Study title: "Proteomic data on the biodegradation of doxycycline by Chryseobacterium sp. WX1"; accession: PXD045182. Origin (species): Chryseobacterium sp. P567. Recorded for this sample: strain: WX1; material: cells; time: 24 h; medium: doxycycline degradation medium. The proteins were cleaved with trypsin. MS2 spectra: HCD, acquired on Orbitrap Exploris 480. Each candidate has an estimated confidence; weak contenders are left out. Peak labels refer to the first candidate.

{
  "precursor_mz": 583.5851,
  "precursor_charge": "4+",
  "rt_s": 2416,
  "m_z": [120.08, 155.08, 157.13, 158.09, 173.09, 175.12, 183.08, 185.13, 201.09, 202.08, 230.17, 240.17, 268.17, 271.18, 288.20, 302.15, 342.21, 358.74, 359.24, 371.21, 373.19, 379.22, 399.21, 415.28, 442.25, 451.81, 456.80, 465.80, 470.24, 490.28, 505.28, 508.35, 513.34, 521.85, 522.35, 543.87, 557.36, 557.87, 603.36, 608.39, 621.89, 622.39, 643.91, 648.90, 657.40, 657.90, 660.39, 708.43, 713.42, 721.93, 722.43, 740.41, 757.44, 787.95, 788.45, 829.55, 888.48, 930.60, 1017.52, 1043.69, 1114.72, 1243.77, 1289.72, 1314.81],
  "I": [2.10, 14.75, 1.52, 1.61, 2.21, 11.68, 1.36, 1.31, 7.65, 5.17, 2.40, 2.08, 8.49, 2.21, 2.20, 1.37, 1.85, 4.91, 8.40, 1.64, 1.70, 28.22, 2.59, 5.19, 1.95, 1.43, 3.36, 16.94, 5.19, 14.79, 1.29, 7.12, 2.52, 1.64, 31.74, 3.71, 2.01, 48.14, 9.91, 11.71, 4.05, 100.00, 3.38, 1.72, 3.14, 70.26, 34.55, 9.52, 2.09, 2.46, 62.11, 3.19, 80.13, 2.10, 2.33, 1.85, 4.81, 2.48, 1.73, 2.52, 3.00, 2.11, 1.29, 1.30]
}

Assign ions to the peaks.
y1+ = 175.12 | y2+ = 288.20 | y3+ = 359.24 | y4+ = 490.28 | y5+ = 603.36 | y6+ = 660.39 | y7+ = 757.44 | y7++ = 379.22 | y8+ = 888.48 | y9+ = 1017.52 | b2++ = 358.74 | b3+ = 829.55 | b3++ = 415.28 | b4+ = 930.60 | b4++ = 465.80 | b5+ = 1043.69 | b5++ = 522.35 | b6+ = 1114.72 | b6++ = 557.87 | b7+ = 1243.77 | b7++ = 622.39 | b8+ = 1314.81 | b8++ = 657.90 | b9++ = 722.43 | b10++ = 787.95 | y1-NH3+ = 158.09 | y2-NH3+ = 271.18 | y3-NH3+ = 342.21 | y7-NH3+ = 740.41 | b4-H2O++ = 456.80 | b5-H2O++ = 513.34 | b8-H2O++ = 648.90 | b9-H2O++ = 713.42 | internal-PG = 155.08 | internal-LA-CO = 157.13 | internal-AE-CO = 173.09 | internal-AE-H2O = 183.08 | internal-LA = 185.13 | internal-AE = 201.09 | internal-PGL = 268.17 | internal-GLM = 302.15 | internal-GLMA = 373.19 | internal-MPGL = 399.21 | internal-PGLMA = 470.24 | cleaved tag = 230.17 | b10++ isotope = 788.45

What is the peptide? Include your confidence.
(tmt)-K(tmt)EITLAEAEMPGLMAIR
Probability correct: 99%
Other possibilities: none found

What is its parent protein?
Adenosylhomocysteinase (ahcY, A0ABM8K4M7, Chryseobacterium gambrini), residues 23 to 39; number of other genes with the same peptide: 1.